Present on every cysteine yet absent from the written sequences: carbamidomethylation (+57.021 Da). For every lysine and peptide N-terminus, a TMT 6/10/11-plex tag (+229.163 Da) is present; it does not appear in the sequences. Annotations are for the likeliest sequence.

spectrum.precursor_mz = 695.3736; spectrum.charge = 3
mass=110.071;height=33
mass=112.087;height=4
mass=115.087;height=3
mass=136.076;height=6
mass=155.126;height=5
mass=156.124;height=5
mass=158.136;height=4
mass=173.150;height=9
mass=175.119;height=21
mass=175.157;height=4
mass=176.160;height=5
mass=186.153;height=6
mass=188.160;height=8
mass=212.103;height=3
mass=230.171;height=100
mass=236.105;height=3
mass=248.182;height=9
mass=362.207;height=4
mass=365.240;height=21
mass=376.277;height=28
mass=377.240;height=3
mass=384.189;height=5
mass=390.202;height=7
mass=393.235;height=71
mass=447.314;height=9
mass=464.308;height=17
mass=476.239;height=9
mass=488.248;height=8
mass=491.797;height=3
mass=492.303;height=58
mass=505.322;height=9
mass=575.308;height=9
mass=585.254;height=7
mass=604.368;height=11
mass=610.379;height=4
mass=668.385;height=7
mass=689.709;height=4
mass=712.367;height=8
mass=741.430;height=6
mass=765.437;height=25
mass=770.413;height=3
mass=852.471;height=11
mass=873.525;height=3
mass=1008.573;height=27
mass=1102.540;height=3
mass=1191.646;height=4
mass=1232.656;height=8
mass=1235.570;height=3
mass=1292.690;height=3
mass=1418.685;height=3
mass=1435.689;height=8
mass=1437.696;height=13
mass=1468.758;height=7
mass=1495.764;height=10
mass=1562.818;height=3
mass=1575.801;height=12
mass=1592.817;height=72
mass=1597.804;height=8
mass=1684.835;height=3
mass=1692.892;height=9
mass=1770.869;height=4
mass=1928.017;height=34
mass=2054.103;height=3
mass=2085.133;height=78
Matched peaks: {"376.277": "y1", "505.322": "y2", "668.385": "y3", "765.437": "y4", "852.471": "y5", "1008.573": "y6", "1495.764": "y11", "1592.817": "y12", "393.235": "b1", "492.303": "b2", "1232.656": "b9", "1575.801": "y12-NH3", "365.240": "a1", "464.308": "a2", "585.254": "PPSSTD internal", "112.087": "R-NH3 immonium", "136.076": "Y immonium", "230.171": "cleaved tag"}
Top candidate: YVPPSSTDRSPYEK (very high)
Modifications: only the fixed ones | Molecular formula: C88[13C]8H148N20[15N]2O29 | Precursor mass error: -0.1 ppm | Cleavages seen: 9 of 13 | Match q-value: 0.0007 | Protein: Mucin-1 (MUC1, P15941) | Residues: 1218-1231 | Species: Homo sapiens | Neutral mass: 2083.099 Da

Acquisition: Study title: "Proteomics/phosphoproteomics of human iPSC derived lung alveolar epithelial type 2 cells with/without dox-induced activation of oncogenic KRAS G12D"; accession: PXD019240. Material from Homo sapiens was analysed. Recorded for this sample: strain: iPSC line with NKX2-1 GFP and SFTPC tdTomato reporters; material: iPSC-derived alveolar epithelial type 2 cells; genotype: doxycycline-inducible KRAS G12D in AAVS1; extract: whole proteome; tmt mix: doxycycline vs vehicle. Cleaved with trypsin. Note that the instrument was Q Exactive HF-X. Multiply charged fragments may be listed at their singly charged m/z, since the data were charge-deconvoluted.